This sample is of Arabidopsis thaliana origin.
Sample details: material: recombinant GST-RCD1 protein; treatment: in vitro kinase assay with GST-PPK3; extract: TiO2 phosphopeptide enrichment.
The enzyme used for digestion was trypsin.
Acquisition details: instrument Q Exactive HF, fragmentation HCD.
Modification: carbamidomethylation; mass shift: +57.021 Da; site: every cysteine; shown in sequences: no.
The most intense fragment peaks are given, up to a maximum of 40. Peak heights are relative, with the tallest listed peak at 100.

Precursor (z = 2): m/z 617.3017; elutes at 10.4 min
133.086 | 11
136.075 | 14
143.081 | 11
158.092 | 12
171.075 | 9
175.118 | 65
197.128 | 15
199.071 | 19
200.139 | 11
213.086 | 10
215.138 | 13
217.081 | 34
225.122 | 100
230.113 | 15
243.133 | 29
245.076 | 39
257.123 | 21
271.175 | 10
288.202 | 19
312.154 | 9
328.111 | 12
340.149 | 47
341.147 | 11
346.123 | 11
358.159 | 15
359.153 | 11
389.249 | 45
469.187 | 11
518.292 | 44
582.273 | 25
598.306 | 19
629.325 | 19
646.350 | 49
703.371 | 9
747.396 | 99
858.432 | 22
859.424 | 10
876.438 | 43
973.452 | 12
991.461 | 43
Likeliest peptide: [+27.9949]-LTDETQETLR
Estimated probability: 45%
Runners-up: [+27.9949]-ITDETQETLR 45%
The sequence fits with Ile and with Leu.
Fragment ions for the leading candidate:
133.086 | 11 (none)
136.075 | 14 (none)
143.081 | 11 (none)
158.092 | 12 (y1-17)
171.075 | 9 (none)
175.118 | 65 (y1)
197.128 | 15 (none)
199.071 | 19 (TD-18 internal)
200.139 | 11 (none)
213.086 | 10 (none)
215.138 | 13 (a2)
217.081 | 34 (TD internal)
225.122 | 100 (b2-18)
230.113 | 15 (TQ internal)
243.133 | 29 (b2)
245.076 | 39 (DE internal)
257.123 | 21 (none)
271.175 | 10 (y2-17)
288.202 | 19 (y2)
312.154 | 9 (none)
328.111 | 12 (TDE-18 internal)
340.149 | 47 (b3-18)
341.147 | 11 (ETQ-18 internal)
346.123 | 11 (TDE internal)
358.159 | 15 (b3)
359.153 | 11 (ETQ internal)
389.249 | 45 (y3)
469.187 | 11 (b4-18)
518.292 | 44 (y4)
582.273 | 25 (none)
598.306 | 19 (none)
629.325 | 19 (y5-17)
646.350 | 49 (y5)
703.371 | 9 (none)
747.396 | 99 (y6)
858.432 | 22 (y7-18)
859.424 | 10 (none)
876.438 | 43 (y7)
973.452 | 12 (y8-18)
991.461 | 43 (y8)